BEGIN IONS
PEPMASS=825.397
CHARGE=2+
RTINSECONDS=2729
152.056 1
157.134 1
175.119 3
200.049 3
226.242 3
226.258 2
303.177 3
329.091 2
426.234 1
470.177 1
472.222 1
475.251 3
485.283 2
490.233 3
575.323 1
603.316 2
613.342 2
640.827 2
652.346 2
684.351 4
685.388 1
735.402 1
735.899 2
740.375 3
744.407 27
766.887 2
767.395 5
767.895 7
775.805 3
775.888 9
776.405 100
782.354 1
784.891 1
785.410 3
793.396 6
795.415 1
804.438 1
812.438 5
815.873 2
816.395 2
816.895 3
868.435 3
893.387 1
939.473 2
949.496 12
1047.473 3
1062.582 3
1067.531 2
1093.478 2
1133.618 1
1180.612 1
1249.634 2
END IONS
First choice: ALSM(ox)AIHQAQLS(ph)QR, 0.99
Calculated mass: 1648.7756 Da
Explained intensity: 70%
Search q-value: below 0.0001
Order not fixed by the main ion series: A1-A5
Fragment matches:
175.119 → y(1)
303.177 → y(2)
470.177 → y(3)
782.354 → y(6)
1047.473 → y(8)
490.233 → b(5)
603.316 → b(6)
740.375 → b(7)
868.435 → b(8)
939.473 → b(9)
1067.531 → b(10)
1180.612 → b(11)
485.283 → y(4)-H3PO4
613.342 → y(5)-H3PO4
812.438 → y(7)-H3PO4
893.387 → y(7)-NH3
949.496 → y(8)-H3PO4
475.251 → y(8)-H3PO4 2+
1062.582 → y(9)-H3PO4
1133.618 → y(10)-H3PO4
640.827 → y(11)-H3PO4 2+
684.351 → y(12)-H3PO4 2+
426.234 → b(5)-CH4SO
472.222 → b(5)-H2O
804.438 → b(8)-CH4SO
1249.634 → b(12)-H3PO4
157.134 → a(2)
575.323 → a(6)
776.405 → parent-H3PO4 2+
793.396 → parent-CH4SO 2+
816.395 → parent-H2O 2+
816.895 → parent-H2O 2+ isotope

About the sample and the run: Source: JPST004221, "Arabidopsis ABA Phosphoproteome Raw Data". The sample was taken from Arabidopsis thaliana. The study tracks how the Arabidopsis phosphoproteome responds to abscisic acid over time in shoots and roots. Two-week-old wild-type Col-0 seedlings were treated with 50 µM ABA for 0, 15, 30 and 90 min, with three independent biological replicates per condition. Recorded for this sample: strain: Col-0; genotype: wild type; material: root; treatment: abscisic acid (ABA); dose: 50 µM; time: 0 min; extract: phosphopeptide enrichment (HAMMOC). Protein cleavage by trypsin. The instrument in this experiment was Q Exactive; ions were fragmented by HCD.